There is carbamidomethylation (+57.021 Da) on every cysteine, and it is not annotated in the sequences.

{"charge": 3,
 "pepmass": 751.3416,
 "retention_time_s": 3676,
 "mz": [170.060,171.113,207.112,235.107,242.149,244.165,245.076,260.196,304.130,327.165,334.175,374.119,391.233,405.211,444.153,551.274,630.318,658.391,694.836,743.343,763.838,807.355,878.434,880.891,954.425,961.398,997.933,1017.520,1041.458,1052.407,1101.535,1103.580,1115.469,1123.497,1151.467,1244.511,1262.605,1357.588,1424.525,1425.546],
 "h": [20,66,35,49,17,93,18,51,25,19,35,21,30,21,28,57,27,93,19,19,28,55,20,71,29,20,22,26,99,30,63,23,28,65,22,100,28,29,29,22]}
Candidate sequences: unknown
Neutral mass: 2251.003 Da

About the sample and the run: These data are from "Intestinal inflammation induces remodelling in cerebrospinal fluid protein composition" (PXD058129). Sample species: Mus musculus. The sample: material: cerebrospinal fluid; extract: ENRICH-iST bead enrichment. Peptides were produced with trypsin as the protease. Which instrument? Q Exactive.